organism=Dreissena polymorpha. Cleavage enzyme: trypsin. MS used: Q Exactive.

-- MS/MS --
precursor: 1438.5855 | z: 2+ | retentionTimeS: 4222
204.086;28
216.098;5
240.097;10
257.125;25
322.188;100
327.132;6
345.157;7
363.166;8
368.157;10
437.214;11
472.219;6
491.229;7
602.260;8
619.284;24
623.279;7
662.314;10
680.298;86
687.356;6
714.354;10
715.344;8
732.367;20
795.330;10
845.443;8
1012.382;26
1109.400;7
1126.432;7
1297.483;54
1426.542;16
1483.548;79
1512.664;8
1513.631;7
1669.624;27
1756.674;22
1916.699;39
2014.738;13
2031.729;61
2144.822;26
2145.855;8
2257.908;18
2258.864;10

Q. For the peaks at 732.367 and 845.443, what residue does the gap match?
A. With a residue mass of 113.084, leucine or isoleucine (L/I) matches the gap of 113.076.

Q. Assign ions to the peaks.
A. 216.098 [internal-SQ], 257.125 [internal-QQ], 322.188 [y2], 345.157 [b3-H2O], 363.166 [b3], 437.214 [y3], 472.219 [internal-SQQQ], 491.229 [b4], 602.260 [b5-NH3], 619.284 [b5], 623.279 [y5], 680.298 [y6], 714.354 [b6-H2O], 715.344 [b6-NH3], 732.367 [b6], 795.330 [y7], 845.443 [b7], 1012.382 [y9], 1109.400 [y10-NH3], 1126.432 [y10], 1297.483 [y12], 1426.542 [y13], 1483.548 [y14], 1669.624 [y15], 1756.674 [y16], 1916.699 [y17], 2031.729 [y18], 2144.822 [y19], 2257.908 [y20]

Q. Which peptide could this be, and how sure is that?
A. FSQQQLIDC(cam)SWGEGNNGC(cam)DGGEDFR
Reliability: 99%
Other contenders: -